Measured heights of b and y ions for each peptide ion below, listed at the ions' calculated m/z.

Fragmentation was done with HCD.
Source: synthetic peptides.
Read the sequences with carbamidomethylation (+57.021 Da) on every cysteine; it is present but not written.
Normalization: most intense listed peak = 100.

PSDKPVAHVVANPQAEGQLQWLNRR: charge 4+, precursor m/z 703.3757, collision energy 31
175.119:6.7 <y1>;185.092:11.1 <b2>;300.119:13.4 <b3>;
416.719:84.7 <b8^2>;428.214:12.2 <b4>;466.253:86.2 <b9^2>;
500.267:1.1 <y12^3>;515.788:33.5 <b10^2>;532.618:22.6 <y13^3>;
551.306:22.6 <b11^2>;570.633:1.7 <y14^3>;585.828:18.7 <y9^2>;
594.312:2.9 <y15^3>;608.328:23.6 <b12^2>;624.335:2.8 <b6>;
650.349:5.1 <y10^2>;685.868:19.4 <y11^2>;695.372:7.6 <b7>;
706.043:7.3 <y18^3>;720.883:2.7 <b14^2>;729.723:3.3 <y19^3>;
749.897:10.4 <y12^2>;756.402:2.6 <b15^2>;789.413:4.4 <b22^3>;
795.096:25.3 <y21^3>;798.424:100.0 <y13^2>;820.923:1.5 <b16^2>;
832.431:14.5 <b8>;837.795:12.9 <y22^3>;855.445:40.4 <y14^2>;
876.137:8.7 <y23^3>;890.964:70.5 <y15^2>;905.148:14.9 <y24^3>;
913.463:2.3 <b18^2>;931.500:3.6 <b9>;940.498:76.1 <y16^2>;
990.032:29.2 <y17^2>;1058.562:6.3 <y18^2>;1094.080:4.9 <y19^2>;
1101.605:1.8 <b11>;1192.141:3.7 <y21^2>;1215.648:4.4 <b12>

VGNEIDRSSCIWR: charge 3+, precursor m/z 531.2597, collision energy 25
157.097:9.9 <b2>;175.119:1.2 <y1>;237.645:0.3 <y3^2>;
271.140:3.4 <b3>;317.660:0.8 <y4^2>;361.176:0.3 <y5^2>;
361.198:1.7 <y2>;392.701:0.2 <b7^2>;400.183:3.6 <b4>;
436.217:0.1 <b8^2>;474.282:2.2 <y3>;479.733:0.5 <b9^2>;
482.743:4.0 <y7^2>;513.267:0.7 <b5>;540.256:16.0 <y8^2>;
559.748:0.3 <b10^2>;596.798:27.6 <y9^2>;616.290:0.1 <b11^2>;
628.294:0.3 <b6>;634.313:2.5 <y4>;661.320:16.7 <y10^2>;
709.330:0.8 <b12^2>;718.341:42.5 <y11^2>;721.345:0.9 <y5>;
746.852:100.0 <y12^2>;808.377:0.8 <y6>;958.459:0.2 <b9>;
1118.490:0.1 <b10>

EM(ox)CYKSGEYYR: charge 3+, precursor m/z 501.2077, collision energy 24
175.119:7.0 <y1>;251.126:4.9 <y3^2>;277.085:5.5 <b2>;
338.182:12.9 <y2>;387.674:5.9 <y6^2>;451.722:25.0 <y7^2>;
501.246:83.8 <y3>;533.254:14.6 <y8^2>;613.269:100.0 <y9^2>;
630.288:8.9 <y4>;686.787:4.3 <y10^2>;687.310:16.1 <y5>;
774.342:17.1 <y6>;902.437:2.8 <y7>

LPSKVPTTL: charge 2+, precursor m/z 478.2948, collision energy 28
132.102:14.1 <y1>;211.144:6.1 <b2>;233.150:12.6 <y2>;
412.747:8.5 <b8^2>;421.753:100.0 <y8^2>;431.250:15.4 <y4>;
525.340:6.3 <b5>;723.440:5.6 <b7>;745.445:20.1 <y7>;
824.488:7.1 <b8>;842.498:22.3 <y8>

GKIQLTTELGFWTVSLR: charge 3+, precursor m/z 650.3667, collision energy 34
175.119:68.4 <y1>;375.235:35.2 <y3>;427.266:12.2 <b4>;
474.303:45.7 <y4>;575.351:92.9 <y5>;761.430:100.0 <y6>;
871.488:29.9 <b8>;882.488:19.8 <y15^2>;908.499:13.7 <y7>;
965.520:28.3 <y8>;1041.594:22.8 <b10>;1188.662:11.7 <b11>

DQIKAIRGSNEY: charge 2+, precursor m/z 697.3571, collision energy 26
182.081:30.5 <y1>;244.093:99.6 <b2>;357.177:24.7 <b3>;
556.309:18.2 <b5>;575.814:31.6 <y10^2>;606.820:51.0 <b11^2>;
639.844:29.8 <y11^2>;725.321:27.0 <y6>;838.405:29.3 <y7>;
909.442:89.9 <y8>;1037.537:100.0 <y9>;1150.621:26.7 <y10>